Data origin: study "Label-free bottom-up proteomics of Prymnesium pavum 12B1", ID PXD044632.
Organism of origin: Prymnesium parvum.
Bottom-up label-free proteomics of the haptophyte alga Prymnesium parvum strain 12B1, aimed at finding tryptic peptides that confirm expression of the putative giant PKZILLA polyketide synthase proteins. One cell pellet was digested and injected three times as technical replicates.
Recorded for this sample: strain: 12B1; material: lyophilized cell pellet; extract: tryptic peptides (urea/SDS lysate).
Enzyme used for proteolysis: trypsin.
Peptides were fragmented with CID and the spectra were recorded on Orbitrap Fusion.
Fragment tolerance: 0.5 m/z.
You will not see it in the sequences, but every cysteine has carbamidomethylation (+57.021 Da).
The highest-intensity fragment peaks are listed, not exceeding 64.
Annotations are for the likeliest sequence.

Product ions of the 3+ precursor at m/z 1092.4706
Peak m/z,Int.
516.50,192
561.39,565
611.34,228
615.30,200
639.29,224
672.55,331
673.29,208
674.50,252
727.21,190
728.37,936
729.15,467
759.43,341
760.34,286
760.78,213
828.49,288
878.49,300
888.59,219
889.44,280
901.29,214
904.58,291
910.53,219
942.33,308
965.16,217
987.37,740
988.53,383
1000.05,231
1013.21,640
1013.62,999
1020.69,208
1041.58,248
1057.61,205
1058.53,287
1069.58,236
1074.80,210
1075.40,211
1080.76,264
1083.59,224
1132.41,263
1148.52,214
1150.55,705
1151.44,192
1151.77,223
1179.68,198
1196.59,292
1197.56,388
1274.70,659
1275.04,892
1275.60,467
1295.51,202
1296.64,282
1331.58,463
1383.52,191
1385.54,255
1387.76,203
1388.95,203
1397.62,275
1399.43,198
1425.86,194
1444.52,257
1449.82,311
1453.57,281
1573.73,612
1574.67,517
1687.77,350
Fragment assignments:
* 728.37 = b(8)
* 1150.55 = y(11)
* 1274.70 = y(23)^2
* 561.39 = y(5)
* 1197.56 = y(21)^2
* 1449.82 = b(14)
* 878.49 = y(8)
* 1058.53 = y(19)^2
* 615.30 = b(7)
* 1151.44 = y(11)+i
Interpretation: ACGVAGVLPGDYCEPMM[+15.9949]TTVGSQDTTGPMTR
P(correct): 50%
Other contenders: ACGVAGVLPGDYCEPM[+15.9949]MTTVGSQDTTGPMTR (prob. 40%)
The fragments leave the site open.
Protein: Aconitate hydratase B (AB1Y20_016560, A0AB34IB11)
Residues: 417-447
Neutral mass: 3274.390 Da